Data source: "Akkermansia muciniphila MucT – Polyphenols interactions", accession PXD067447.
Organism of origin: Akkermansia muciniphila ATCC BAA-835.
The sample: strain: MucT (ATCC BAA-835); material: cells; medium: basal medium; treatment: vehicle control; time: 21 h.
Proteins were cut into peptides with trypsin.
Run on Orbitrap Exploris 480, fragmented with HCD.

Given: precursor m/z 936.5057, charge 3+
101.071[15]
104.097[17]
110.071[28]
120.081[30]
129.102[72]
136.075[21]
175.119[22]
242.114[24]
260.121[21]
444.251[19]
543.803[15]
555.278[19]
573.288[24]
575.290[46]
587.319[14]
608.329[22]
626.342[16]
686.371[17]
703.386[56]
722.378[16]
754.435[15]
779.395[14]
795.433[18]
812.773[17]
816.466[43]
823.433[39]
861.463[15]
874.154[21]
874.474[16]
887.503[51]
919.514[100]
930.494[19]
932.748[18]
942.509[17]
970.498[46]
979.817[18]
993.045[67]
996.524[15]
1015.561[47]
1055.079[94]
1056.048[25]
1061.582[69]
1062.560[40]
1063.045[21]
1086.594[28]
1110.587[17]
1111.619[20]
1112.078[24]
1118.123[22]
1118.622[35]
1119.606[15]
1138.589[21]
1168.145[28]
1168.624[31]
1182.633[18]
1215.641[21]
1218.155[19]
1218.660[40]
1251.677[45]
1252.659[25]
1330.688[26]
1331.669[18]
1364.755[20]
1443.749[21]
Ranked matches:
1. TSALAELHFPAIILDEAQAIKNAGSAR (prob. 0.99)
PTMs: none; Formula: C124H203N35O39; Explained intensity: 69%; Bond coverage: 19 of 26; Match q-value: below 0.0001; Neutral mass: 2806.495 Da; Residues whose order the peaks leave open: T1-A3, P10-A11, N22-A26
Matched peaks:
101.071[15] = imm Q
104.097[17] = ?
110.071[28] = imm H
120.081[30] = imm F
129.102[72] = ?
136.075[21] = ?
175.119[22] = y1+
242.114[24] = b3-H2O+
260.121[21] = b3+
444.251[19] = b5+
543.803[15] = y11++
555.278[19] = b6-H2O+
573.288[24] = b6+
575.290[46] = y6+
587.319[14] = ?
608.329[22] = y12++
626.342[16] = b12++
686.371[17] = b7+
703.386[56] = y7+
722.378[16] = y14++
754.435[15] = ?
779.395[14] = ?
795.433[18] = a8+
812.773[17] = ?
816.466[43] = y8+
823.433[39] = b8+
861.463[15] = b16++
874.154[21] = ?
874.474[16] = ?
887.503[51] = y9+
919.514[100] = y18++
930.494[19] = parent-H2O+++
932.748[18] = ?
942.509[17] = a9+
970.498[46] = b9+
979.817[18] = ?
993.045[67] = y19++
996.524[15] = b19++
1015.561[47] = y10+
1055.079[94] = ?
1056.048[25] = ?
1061.582[69] = y20++
1062.560[40] = ?
1063.045[21] = ?
1086.594[28] = y11+
1110.587[17] = a11+
1111.619[20] = ?
1112.078[24] = ?
1118.123[22] = y21++
1118.622[35] = y21++ isotope
1119.606[15] = ?
1138.589[21] = b11+
1168.145[28] = ?
1168.624[31] = ?
1182.633[18] = y22++
1215.641[21] = y12+
1218.155[19] = y23++
1218.660[40] = y23++ isotope
1251.677[45] = b12+
1252.659[25] = ?
1330.688[26] = y13+
1331.669[18] = ?
1364.755[20] = b13+
1443.749[21] = y14+